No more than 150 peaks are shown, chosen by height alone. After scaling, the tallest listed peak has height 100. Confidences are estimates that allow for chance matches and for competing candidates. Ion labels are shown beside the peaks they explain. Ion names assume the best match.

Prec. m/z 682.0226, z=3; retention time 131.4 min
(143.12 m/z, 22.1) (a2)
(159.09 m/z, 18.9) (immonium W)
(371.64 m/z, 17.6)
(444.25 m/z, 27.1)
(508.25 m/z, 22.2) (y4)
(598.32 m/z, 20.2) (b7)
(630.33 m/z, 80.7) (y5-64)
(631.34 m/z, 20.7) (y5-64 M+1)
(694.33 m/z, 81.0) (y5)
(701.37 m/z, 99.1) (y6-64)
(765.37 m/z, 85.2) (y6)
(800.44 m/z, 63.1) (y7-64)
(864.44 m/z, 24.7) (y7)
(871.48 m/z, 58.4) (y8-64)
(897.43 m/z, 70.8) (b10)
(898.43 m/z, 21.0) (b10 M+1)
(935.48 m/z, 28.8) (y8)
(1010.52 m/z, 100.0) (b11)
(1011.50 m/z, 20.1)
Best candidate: LGAGEVAPSDLVAVAWSVM(+15.99)R
Estimated confidence: 90%
Mods: oxidation on M19
Calculated monoisotopic mass: 2043.0459 Da
Precursor error: +0.0 ppm
Share of listed intensity explained: 93%
Bond coverage: 8 of 19
From protein: Uncharacterized protein (CHLRE_08g381450v5, A0A2K3DI34)
Location: 384-403
Organism: Chlamydomonas reinhardtii

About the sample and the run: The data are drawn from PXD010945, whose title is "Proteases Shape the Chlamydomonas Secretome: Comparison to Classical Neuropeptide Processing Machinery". Species sampled: Chlamydomonas reinhardtii. Conditions of this sample: material: soluble secretome of mating gametes; extract: SDS-PAGE gel slice, tryptic digest. The protease here was trypsin. The peptides were measured on Orbitrap Fusion.